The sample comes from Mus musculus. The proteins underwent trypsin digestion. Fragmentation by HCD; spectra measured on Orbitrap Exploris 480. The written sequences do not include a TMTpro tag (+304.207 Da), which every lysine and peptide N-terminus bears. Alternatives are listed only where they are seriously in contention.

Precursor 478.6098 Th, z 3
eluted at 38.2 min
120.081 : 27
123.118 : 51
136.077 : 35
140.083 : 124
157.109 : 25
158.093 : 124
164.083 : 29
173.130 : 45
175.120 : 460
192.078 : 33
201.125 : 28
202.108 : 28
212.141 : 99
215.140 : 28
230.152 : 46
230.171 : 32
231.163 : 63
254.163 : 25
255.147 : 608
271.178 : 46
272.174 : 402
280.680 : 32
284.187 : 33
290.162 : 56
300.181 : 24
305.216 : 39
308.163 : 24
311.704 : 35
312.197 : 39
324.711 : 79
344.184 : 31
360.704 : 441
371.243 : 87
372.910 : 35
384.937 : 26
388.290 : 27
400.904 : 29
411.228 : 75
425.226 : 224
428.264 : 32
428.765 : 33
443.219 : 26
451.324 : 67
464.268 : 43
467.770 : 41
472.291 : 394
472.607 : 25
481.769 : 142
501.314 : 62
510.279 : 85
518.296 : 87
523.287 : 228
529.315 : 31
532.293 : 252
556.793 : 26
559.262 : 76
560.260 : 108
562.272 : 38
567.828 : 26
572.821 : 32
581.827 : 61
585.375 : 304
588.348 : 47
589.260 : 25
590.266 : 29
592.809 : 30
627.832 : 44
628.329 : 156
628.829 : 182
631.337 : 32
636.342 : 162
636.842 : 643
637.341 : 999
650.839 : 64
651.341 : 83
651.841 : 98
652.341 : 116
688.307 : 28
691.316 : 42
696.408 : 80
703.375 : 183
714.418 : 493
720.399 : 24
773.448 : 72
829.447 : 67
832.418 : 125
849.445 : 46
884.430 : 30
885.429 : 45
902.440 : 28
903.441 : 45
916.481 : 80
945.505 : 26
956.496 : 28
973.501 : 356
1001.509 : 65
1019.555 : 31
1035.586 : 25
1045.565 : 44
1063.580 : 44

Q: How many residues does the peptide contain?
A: 10 residues in total.

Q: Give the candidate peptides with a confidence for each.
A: RGSDELTVPR (confidence 99%)

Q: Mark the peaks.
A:
175.120,y1
272.174,y2
371.243,y3
472.291,y4
585.375,y5
714.418,y6
829.447,y7
916.481,y8
973.501,y9
231.163,b1++
720.399,b4
360.704,b4++
849.445,b5
425.226,b5++
481.769,b6++
1063.580,b7
532.293,b7++
581.827,b8++
157.109,y1-H2O
158.093,y1-NH3
254.163,y2-H2O
255.147,y2-NH3
284.187,y5-H2O++
696.408,y6-H2O
501.314,b2-NH3
588.348,b3-NH3
703.375,b4-NH3
832.418,b5-NH3
945.505,b6-NH3
1045.565,b7-H2O
523.287,b7-H2O++
572.821,b8-H2O++
1035.586,a7
472.607,precursor-H2O+++
173.130,TV-CO internal
201.125,TV internal
215.140,LT internal
344.184,ELT internal
305.216,cleaved tag

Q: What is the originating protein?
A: SRC kinase signaling inhibitor 1 (Srcin1, Q9QWI6), residues 1052 to 1061.

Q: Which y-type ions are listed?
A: y1, y2, y3, y4, y5, y6, y7, y8 and y9.

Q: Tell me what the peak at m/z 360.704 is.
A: m/z 360.704 is due to b4++, that is, the first 4 residues (RGSD), charge 2+.